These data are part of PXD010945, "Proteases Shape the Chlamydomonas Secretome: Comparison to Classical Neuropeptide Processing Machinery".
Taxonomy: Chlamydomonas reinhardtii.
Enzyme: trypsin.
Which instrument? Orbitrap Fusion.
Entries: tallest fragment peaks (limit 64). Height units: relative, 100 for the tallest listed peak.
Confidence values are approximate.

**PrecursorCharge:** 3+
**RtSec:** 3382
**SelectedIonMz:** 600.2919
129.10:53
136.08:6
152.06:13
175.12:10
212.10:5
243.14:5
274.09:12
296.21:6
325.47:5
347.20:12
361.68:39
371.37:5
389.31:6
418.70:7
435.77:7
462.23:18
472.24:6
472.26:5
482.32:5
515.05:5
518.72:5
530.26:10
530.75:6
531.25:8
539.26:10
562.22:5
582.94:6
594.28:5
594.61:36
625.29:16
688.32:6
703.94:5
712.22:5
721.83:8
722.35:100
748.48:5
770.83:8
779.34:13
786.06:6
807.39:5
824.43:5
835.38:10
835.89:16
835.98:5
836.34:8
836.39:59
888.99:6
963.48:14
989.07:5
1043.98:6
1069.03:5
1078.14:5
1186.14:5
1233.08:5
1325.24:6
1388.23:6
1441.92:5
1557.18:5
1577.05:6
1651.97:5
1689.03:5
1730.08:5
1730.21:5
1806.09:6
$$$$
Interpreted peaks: y1 +R = 175.12; y3 +TA = 347.20; y4 +D = 462.23; y5 +Y = 625.29; y6 +P = 722.35; y6^2 = 361.68; y7 +N = 836.39; y7^2 = 418.70; y12^2 = 721.83; y13^2 +D = 779.34; y14^2 +L = 835.89; b4 = 472.24; b6 +SE = 688.32; b7 +F = 835.38; b8 +K = 963.48; b9^2 +N = 539.26; y13-NH3^2 = 770.83; b9-H2O^2 = 530.26; b9-NH3^2 = 530.75; a7 = 807.39; prec-H2O^3 = 594.28; prec-NH3^3 = 594.61; int(NP) = 212.10; int(KN) = 243.14; immonium Y = 136.08; b9-NH3^2 M+1 = 531.25
Proposed peptides:
  KLDDSEFKNPYDTAR (confident)
Modifications: none; Elemental formula: C78H119N21O28; Error: +0.3 ppm; Matched intensity: 61%; Bond coverage: 12 of 14; From protein: RRM domain-containing protein (CHLRE_01g026450v5, A8HQ72); Protein's organism: Chlamydomonas reinhardtii